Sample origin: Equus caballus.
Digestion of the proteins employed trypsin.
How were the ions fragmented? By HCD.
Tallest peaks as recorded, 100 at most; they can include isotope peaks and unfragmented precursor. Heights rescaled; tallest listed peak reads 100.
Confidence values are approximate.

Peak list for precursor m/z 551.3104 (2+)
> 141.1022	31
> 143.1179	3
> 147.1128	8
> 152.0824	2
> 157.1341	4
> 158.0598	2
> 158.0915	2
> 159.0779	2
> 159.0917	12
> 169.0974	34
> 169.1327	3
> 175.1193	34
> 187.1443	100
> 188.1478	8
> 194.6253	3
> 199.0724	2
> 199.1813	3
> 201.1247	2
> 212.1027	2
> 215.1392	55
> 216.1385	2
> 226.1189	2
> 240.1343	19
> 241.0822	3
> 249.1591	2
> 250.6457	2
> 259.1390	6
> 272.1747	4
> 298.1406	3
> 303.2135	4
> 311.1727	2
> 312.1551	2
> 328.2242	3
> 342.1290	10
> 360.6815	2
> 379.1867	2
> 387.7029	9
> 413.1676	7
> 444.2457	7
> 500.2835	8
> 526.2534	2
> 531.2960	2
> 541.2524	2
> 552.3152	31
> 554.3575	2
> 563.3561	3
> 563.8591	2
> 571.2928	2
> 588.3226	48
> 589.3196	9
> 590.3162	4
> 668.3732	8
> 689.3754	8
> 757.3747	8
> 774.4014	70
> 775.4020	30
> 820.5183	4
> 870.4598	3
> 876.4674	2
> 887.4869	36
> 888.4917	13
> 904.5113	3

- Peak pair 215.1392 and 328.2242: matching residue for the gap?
  Gap 113.0850: leucine or isoleucine (L/I), residue mass 113.0841.

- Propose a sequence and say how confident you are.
  TLIWGNNKR
Reliability: high, 99%

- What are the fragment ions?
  [(175.1193, "y1"), (303.2135, "y2"), (531.2960, "y4"), (588.3226, "y5"), (774.4014, "y6"), (387.7029, "y6^2"), (887.4869, "y7"), (444.2457, "y7^2"), (215.1392, "b2"), (328.2242, "b3"), (158.0915, "y1-NH3"), (571.2928, "y5-NH3"), (757.3747, "y6-NH3"), (379.1867, "y6-NH3^2"), (870.4598, "y7-NH3"), (187.1443, "a2"), (159.0917, "immonium W"), (188.1478, "a2+i"), (775.4020, "y6+i"), (888.4917, "y7+i")]

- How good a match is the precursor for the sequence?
  From the calculated m/z, 551.3118, an error of -2.6 ppm follows.

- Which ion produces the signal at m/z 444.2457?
  m/z 444.2457 is labelled y7^2, which refers to the last 7 residues (IWGNNKR), charge 2+.